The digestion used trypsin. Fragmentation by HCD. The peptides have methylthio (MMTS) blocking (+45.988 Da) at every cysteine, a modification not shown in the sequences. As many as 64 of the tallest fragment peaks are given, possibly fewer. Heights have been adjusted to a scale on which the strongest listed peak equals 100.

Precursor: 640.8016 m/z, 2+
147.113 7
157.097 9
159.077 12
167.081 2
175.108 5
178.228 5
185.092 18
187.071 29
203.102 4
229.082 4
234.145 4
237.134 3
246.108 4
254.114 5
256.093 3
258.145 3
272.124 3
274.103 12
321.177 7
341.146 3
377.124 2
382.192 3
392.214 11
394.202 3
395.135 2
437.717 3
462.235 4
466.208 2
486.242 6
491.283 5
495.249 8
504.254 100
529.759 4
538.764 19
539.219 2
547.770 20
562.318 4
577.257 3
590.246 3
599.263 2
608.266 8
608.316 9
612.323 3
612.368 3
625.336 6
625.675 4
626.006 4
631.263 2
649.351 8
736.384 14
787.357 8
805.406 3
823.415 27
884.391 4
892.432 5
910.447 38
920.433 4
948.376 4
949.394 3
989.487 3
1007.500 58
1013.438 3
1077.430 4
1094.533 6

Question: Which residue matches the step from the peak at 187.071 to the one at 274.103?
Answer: The gap comes to 87.032. The residue that fits is serine (S), residue mass 87.032.

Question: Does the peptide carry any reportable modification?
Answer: None to report.

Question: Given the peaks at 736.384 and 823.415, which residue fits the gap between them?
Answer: The gap comes to 87.031. The residue that fits is serine (S), residue mass 87.032.

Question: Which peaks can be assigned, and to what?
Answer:
m/z 147.113: y_1
m/z 234.145: y_2
m/z 321.177: y_3
m/z 392.214: y_4
m/z 491.283: y_5
m/z 562.318: y_6
m/z 649.351: y_7
m/z 736.384: y_8
m/z 823.415: y_9
m/z 910.447: y_10
m/z 1007.500: y_11
m/z 504.254: y_11^2+
m/z 1094.533: y_12
m/z 547.770: y_12^2+
m/z 187.071: b_2
m/z 274.103: b_3
m/z 805.406: y_9-H2O
m/z 892.432: y_10-H2O
m/z 989.487: y_11-H2O
m/z 495.249: y_11-H2O^2+
m/z 538.764: y_12-H2O^2+
m/z 256.093: b_3-H2O
m/z 159.077: a_2
m/z 246.108: a_3
m/z 157.097: SP-CO internal
m/z 167.081: SP-H2O internal
m/z 185.092: SP internal
m/z 254.114: SPS-H2O internal
m/z 258.145: SAV internal
m/z 272.124: SPS internal

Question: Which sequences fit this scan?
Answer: DASPSSSSAVASSK
Probability correct: 99%

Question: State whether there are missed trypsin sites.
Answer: No.